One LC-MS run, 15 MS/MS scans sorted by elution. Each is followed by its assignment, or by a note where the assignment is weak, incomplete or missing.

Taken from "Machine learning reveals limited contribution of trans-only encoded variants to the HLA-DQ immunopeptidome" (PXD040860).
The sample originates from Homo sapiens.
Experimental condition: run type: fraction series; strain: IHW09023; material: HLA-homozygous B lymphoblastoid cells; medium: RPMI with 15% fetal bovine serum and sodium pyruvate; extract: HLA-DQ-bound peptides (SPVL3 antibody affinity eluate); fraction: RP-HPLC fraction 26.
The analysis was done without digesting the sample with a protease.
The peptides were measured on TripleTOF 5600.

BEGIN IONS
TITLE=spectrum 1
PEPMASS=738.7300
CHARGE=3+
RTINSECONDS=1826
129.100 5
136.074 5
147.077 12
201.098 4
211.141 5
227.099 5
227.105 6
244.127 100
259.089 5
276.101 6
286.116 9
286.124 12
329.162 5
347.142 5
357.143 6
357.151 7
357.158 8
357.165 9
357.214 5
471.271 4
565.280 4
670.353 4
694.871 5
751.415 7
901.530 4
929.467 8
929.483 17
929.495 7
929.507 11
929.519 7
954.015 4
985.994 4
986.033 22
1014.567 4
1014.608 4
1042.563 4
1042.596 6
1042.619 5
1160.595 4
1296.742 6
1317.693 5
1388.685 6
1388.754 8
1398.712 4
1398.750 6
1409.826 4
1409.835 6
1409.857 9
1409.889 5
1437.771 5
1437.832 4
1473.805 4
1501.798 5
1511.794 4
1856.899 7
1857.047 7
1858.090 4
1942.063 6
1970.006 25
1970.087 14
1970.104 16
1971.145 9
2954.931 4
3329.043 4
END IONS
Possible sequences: {"KMRMATPLLM[Oxidation]QALPMGALPQ": "90%"}
PTMs: oxidation on M10; Stretches of unproven order: K1-P7, M10-Q11, P14-A17
Peak labels: y1 = 147.077 | y2 = 244.127 | y3 = 357.214 | y13 = 1398.750 | b8 = 929.507 | b9 = 1042.596 | b11 = 1317.693 | b12++ = 694.871 | b13 = 1501.798 | b13++ = 751.415 | b17++ = 929.483 | b18++ = 986.033 | y2-NH3 = 227.105 | a9 = 1014.608 | a13 = 1473.805 | internal PL = 211.141 | internal M[Oxidation]Q = 276.101 | internal PMG = 286.124 | internal M[Oxidation]QA = 347.142 | internal PMGA = 357.158 | internal PLLM[Oxidation] = 471.271 | internal PLLM[Oxidation]QA = 670.353

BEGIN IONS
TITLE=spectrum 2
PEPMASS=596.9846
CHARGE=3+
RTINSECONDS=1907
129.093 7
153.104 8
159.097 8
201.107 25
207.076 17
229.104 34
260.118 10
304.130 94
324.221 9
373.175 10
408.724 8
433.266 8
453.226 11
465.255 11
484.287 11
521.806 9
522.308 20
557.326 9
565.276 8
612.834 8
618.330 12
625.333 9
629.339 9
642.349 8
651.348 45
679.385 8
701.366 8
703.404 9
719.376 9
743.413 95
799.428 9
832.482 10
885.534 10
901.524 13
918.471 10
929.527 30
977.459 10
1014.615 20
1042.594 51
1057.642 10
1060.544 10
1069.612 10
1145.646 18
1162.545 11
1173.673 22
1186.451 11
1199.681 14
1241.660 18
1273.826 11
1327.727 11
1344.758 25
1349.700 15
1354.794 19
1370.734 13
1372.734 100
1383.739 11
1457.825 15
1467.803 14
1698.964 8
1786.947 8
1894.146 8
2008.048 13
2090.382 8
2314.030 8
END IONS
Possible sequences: {"KMRMATPLLMQALPMG": "99%"}
PTMs: none; Stretches of unproven order: K1-A5, M15-G16
Peak labels: y2 = 207.076 | y3 = 304.130 | b5 = 618.330 | b6 = 719.376 | b7++ = 408.724 | b8 = 929.527 | b8++ = 465.255 | b9 = 1042.594 | b9++ = 521.806 | b10 = 1173.673 | b11++ = 651.348 | b12 = 1372.734 | b13++ = 743.413 | b6-H2O = 701.366 | b7-NH3 = 799.428 | b11-H2O++ = 642.349 | b13-H2O = 1467.803 | a8 = 901.524 | a9 = 1014.615 | a10 = 1145.646 | internal PM-CO = 201.107 | internal PM = 229.104

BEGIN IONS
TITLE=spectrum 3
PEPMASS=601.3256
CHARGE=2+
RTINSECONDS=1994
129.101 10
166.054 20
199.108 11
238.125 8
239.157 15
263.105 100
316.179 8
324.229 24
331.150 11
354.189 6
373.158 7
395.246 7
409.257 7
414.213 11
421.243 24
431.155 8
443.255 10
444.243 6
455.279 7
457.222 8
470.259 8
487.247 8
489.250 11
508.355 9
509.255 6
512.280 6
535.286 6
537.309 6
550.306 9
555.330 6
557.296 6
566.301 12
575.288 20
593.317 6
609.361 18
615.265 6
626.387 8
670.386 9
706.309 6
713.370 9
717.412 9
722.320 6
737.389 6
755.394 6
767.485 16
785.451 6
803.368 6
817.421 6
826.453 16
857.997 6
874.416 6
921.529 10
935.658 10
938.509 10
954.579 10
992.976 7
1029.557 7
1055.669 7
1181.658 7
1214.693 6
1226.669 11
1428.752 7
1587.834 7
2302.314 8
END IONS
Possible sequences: {"ATPLLMQALPM[Oxidation]": "95%"}
PTMs: oxidation on M11; Stretches of unproven order: A1-T2, P3-L5
Peak labels: y1 = 166.054 | y2 = 263.105 | y5 = 575.288 | y6 = 706.309 | y9 = 1029.557 | b7 = 755.394 | b8 = 826.453 | y2-CH4SO = 199.108 | b6-H2O = 609.361 | b7-H2O = 737.389 | b9-H2O = 921.529 | internal PLL = 324.229 | internal MQA = 331.150

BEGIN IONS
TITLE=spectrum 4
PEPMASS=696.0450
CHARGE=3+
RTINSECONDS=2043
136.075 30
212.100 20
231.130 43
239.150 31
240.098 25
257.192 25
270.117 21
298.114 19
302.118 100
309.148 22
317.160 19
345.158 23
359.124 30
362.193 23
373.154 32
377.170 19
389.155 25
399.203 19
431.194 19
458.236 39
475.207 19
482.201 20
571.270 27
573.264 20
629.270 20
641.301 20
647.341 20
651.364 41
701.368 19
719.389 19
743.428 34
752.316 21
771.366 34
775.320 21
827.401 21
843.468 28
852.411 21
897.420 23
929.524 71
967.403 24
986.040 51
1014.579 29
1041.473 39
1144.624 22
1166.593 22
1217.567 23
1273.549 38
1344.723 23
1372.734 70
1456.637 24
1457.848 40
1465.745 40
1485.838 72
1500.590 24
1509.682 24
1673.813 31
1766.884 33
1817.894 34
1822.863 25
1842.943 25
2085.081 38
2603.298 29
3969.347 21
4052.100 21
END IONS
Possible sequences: {"KMRMATPLLMQALPM[Oxidation]GALP": "90%"}
PTMs: oxidation on M15; Stretches of unproven order: K1-T6, P7-L8, L9-Q11, P14-L18
Peak labels: b6 = 719.389 | b8 = 929.524 | b11++ = 651.364 | b12 = 1372.734 | b13 = 1485.838 | b13++ = 743.428 | b18++ = 986.040 | b6-H2O = 701.368 | a13 = 1457.848 | internal PM[Oxidation]G = 302.118

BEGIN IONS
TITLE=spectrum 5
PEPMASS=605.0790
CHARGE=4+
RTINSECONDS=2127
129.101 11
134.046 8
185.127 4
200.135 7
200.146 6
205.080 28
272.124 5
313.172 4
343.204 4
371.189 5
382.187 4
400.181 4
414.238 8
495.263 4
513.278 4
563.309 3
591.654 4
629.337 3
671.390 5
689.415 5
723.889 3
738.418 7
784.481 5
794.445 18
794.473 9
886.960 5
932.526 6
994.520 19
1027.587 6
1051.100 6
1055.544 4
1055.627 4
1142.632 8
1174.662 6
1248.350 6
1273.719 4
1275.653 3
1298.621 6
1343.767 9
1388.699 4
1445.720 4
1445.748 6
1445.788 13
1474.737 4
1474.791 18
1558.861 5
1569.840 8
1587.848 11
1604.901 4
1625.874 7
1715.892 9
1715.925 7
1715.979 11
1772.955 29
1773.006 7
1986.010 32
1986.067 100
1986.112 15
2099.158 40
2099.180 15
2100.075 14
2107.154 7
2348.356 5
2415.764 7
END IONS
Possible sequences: {"AKDVKFGADARALMLQGVDLLAD": "99%"}
PTMs: none; Stretches of unproven order: A1-K2, D3-V4, K5-F6, G7-L13, V18-L20
Peak labels: y1 = 134.046 | y2 = 205.080 | b2 = 200.135 | b4 = 414.238 | b6 = 689.415 | b13 = 1343.767 | b14 = 1474.791 | b15 = 1587.848 | b15++ = 794.445 | b16 = 1715.925 | b17 = 1772.955 | b17++ = 886.960 | b17+++ = 591.654 | b20 = 2100.075 | b21+++ = 738.418 | b22++ = 1142.632 | y19-H2O = 1986.067 | b6-H2O = 671.390 | b15-H2O = 1569.840 | internal AL = 185.127 | internal GVD = 272.124 | internal KDV = 343.204 | internal QGVD = 400.181

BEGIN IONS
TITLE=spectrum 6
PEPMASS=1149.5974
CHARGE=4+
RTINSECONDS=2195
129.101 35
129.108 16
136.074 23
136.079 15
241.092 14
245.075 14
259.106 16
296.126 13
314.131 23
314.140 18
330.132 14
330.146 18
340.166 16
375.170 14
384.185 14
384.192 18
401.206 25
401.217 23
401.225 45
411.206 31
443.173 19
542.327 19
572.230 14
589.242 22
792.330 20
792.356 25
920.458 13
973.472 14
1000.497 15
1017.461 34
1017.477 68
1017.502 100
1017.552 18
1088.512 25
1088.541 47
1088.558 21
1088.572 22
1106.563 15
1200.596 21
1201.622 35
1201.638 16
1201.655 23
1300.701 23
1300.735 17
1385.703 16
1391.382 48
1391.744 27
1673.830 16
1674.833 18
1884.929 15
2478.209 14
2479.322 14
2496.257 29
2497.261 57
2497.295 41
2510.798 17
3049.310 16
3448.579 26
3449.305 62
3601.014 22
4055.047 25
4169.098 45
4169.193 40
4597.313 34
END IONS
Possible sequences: unknown

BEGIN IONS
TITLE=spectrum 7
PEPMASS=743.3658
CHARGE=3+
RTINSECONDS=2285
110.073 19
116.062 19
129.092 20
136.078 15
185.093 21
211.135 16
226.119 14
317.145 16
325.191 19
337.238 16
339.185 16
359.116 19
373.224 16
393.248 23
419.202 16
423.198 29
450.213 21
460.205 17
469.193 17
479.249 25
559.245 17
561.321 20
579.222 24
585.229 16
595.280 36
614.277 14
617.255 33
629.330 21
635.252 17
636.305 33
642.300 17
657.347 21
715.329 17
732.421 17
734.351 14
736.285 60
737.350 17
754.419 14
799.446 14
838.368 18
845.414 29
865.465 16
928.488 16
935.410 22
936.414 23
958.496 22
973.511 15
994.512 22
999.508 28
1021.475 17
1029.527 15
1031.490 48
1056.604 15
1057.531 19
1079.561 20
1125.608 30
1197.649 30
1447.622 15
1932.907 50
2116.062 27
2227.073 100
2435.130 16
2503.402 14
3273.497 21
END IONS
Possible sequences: {"VPVPSFSDSDPAAIIHDFEKG": "90%"}
PTMs: none; Stretches of unproven order: V1-V3, S5-D10, P11-A12, I15-H16, D17-G21
Peak labels: y5 = 595.280 | y7 = 845.414 | y7++ = 423.198 | y8 = 958.496 | y9 = 1029.527 | y11 = 1197.649 | y18 = 1932.907 | b4 = 393.248 | b10 = 1031.490 | y6-NH3 = 715.329 | prec-H2O+++ = 737.350 | H immonium = 110.073

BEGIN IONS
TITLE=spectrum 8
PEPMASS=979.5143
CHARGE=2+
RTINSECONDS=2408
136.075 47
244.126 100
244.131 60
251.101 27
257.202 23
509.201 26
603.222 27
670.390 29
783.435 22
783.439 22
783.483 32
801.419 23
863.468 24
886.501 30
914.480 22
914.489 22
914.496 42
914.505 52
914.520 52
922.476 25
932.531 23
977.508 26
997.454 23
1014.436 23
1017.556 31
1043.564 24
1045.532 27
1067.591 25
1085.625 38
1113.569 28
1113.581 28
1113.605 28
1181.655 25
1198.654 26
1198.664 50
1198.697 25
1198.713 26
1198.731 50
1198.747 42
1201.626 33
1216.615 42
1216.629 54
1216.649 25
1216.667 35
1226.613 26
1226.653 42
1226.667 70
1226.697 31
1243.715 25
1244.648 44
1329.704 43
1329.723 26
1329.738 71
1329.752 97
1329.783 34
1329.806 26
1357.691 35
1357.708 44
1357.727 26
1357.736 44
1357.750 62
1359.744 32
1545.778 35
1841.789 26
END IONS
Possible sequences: {"MRMATPLLMQALPM[Oxidation]GALP": "90%"}
PTMs: oxidation on M14; Stretches of unproven order: M1-L7, Q10-A11, P13-P18
Peak labels: b7 = 801.419 | b8 = 914.496 | b9 = 1045.532 | b11 = 1244.648 | b12 = 1357.708 | b11-H2O = 1226.613 | a8 = 886.501 | a11 = 1216.629 | a12 = 1329.723

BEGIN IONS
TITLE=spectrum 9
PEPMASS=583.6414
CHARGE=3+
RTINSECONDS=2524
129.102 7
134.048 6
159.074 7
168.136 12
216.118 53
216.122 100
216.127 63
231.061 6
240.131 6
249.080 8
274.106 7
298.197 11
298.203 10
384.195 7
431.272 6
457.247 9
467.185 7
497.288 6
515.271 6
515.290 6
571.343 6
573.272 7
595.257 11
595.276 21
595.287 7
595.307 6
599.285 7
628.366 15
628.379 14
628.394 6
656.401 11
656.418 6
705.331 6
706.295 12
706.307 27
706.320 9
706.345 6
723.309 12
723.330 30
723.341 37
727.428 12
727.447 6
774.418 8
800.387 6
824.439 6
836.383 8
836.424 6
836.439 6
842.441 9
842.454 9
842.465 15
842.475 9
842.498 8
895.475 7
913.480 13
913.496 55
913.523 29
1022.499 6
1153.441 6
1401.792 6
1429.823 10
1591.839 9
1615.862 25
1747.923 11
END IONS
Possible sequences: {"DASKILVDALQKFADD": "99%"}
PTMs: none; Stretches of unproven order: D1-S3, K4-I5
Peak labels: y1 = 134.048 | y2 = 249.080 | y4 = 467.185 | y5 = 595.276 | y6 = 723.330 | y7 = 836.424 | y9 = 1022.499 | b3 = 274.106 | b5 = 515.290 | b6 = 628.366 | b7 = 727.428 | b8 = 842.465 | b9 = 913.496 | b9++ = 457.247 | b13 = 1429.823 | b15 = 1615.862 | y2-H2O = 231.061 | y6-H2O = 705.331 | y6-NH3 = 706.307 | b4-H2O = 384.195 | b5-H2O = 497.288 | b8-H2O = 824.439 | b9-H2O = 895.475 | a2 = 159.074

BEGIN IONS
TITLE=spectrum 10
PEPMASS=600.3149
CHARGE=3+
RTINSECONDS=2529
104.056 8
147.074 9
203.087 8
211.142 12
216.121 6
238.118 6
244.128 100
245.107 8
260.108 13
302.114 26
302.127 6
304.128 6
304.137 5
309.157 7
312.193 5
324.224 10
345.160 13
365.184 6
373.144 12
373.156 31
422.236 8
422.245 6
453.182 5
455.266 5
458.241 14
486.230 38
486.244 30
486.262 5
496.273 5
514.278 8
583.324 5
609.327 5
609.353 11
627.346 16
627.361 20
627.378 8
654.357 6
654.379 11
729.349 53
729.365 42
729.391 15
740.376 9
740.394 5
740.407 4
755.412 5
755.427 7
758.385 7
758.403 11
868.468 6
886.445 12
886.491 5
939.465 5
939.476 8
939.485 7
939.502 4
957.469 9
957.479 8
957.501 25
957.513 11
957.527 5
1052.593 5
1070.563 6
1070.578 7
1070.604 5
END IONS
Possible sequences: {"MATPLLMQALPM[Oxidation]GALPQ": "99%"}
PTMs: oxidation on M12; Stretches of unproven order: M1-A2, P4-L5, P11-L15
Peak labels: y1 = 147.074 | y2 = 244.128 | y7 = 729.365 | b2 = 203.087 | b3 = 304.137 | b5 = 514.278 | b6 = 627.346 | b7 = 758.385 | b8 = 886.445 | b9 = 957.479 | b10 = 1070.578 | b5-H2O = 496.273 | b6-H2O = 609.353 | b7-H2O = 740.376 | b8-H2O = 868.468 | b9-H2O = 939.476 | b10-H2O = 1052.593 | a1 = 104.056 | internal PM[Oxidation]G = 302.114 | internal TPL = 312.193 | internal PLL = 324.224 | internal PM[Oxidation]GA = 373.156 | internal PLLM = 455.266 | internal PM[Oxidation]GAL = 486.230 | internal PLLMQ = 583.324 | internal PLLMQA = 654.357

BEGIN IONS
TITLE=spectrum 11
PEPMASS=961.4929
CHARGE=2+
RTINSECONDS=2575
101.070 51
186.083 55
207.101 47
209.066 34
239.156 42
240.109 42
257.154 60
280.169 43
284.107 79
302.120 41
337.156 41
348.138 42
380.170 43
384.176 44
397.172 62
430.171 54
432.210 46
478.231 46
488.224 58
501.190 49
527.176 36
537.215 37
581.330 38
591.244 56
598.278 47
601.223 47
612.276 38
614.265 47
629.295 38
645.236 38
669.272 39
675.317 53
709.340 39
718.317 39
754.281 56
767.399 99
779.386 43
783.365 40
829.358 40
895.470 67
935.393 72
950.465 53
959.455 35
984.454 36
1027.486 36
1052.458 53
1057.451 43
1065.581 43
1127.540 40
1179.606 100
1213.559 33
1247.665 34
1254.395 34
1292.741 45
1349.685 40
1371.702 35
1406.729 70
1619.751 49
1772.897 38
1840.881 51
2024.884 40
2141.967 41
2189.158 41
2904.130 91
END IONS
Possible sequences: {"ELSWNLNGLQADLSSFK": "90%"}
PTMs: none; Stretches of unproven order: E1-W4, N5-L6, G8-L9, A11-D12, L13-K17
Peak labels: y5 = 581.330 | y7 = 767.399 | y8 = 895.470 | y10 = 1065.581 | y11 = 1179.606 | y13 = 1406.729 | b5-H2O = 612.276 | Q immonium = 101.070

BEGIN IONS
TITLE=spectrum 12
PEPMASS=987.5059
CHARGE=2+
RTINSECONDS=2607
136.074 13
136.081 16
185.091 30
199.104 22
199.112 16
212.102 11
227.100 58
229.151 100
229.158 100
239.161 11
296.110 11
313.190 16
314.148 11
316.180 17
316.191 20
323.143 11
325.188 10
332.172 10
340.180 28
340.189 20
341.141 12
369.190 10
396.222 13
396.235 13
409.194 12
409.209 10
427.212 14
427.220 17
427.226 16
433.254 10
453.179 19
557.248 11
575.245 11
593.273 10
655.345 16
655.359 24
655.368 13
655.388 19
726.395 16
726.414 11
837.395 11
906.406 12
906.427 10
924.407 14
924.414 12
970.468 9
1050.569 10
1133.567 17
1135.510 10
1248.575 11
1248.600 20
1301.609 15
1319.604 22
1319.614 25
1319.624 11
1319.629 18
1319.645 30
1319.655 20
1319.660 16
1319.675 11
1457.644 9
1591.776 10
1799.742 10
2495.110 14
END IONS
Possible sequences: {"SPFPSSSFSPGGLAPEISPL": "90%"}
PTMs: none; Stretches of unproven order: S1-P2, P4-F8, P10-G12, P15-I17, P19-L20
Peak labels: y2 = 229.158 | y3 = 316.191 | y6 = 655.368 | y7 = 726.395 | y11 = 1050.569 | b2 = 185.091 | b3 = 332.172 | b8 = 837.395 | b9 = 924.407 | b12 = 1135.510 | b13 = 1248.600 | b14 = 1319.629 | b3-H2O = 314.148 | b9-H2O = 906.406 | b14-H2O = 1301.609 | internal PGG = 212.102 | internal PGGL = 325.188 | internal PEI = 340.189 | internal PGGLA = 396.222 | internal PEIS = 427.220

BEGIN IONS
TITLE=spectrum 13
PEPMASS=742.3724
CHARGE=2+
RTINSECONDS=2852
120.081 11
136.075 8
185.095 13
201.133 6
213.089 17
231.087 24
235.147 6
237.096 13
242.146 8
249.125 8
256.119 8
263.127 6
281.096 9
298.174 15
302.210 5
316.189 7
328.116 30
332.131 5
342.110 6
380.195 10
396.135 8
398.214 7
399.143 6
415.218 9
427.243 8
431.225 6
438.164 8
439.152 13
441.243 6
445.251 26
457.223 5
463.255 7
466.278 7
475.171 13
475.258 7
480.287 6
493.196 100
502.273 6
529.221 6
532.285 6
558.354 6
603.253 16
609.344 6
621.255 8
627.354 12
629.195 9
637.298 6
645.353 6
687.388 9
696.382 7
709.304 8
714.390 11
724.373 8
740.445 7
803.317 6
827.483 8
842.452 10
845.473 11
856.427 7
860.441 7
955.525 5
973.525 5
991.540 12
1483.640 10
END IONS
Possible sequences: {"FTLTISSLQPDDF": "90%"}
PTMs: none; Stretches of unproven order: F1-T2, L3-T4, I5-L8, D11-F13
Peak labels: y3 = 396.135 | y4 = 493.196 | y5 = 621.255 | b2 = 249.125 | b4 = 463.255 | b9 = 991.540 | y5-H2O = 603.253 | b4-H2O = 445.251 | b6-H2O = 645.353 | b8-H2O = 845.473 | b9-H2O = 973.525 | internal TLT-H2O = 298.174 | internal TLT = 316.189 | internal PDD = 328.116 | F immonium = 120.081

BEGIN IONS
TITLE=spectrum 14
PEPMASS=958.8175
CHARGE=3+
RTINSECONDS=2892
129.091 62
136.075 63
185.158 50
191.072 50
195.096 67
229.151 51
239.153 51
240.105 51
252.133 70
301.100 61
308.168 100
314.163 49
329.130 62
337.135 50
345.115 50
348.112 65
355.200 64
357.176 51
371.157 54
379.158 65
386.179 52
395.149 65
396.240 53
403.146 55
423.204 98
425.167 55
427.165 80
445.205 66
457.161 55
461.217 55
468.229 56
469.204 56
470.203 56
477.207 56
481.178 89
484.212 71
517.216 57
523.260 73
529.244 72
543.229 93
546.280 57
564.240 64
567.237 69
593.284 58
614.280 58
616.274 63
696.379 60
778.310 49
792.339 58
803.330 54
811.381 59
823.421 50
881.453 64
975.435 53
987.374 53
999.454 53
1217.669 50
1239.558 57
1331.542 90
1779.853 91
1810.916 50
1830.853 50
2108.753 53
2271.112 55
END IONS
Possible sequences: unknown

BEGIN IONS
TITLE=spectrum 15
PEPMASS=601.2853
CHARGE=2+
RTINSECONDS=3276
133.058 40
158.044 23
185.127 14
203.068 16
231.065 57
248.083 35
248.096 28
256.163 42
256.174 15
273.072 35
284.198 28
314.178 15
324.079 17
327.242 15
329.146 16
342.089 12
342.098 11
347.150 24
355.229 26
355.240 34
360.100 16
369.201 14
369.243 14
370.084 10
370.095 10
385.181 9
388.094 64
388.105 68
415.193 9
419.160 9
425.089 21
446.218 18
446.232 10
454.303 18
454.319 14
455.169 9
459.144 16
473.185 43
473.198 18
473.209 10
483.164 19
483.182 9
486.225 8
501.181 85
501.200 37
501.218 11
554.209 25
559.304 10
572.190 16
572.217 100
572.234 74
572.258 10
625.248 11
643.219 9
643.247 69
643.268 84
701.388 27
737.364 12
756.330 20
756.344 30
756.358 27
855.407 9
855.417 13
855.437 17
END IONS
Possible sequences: no peptide assigned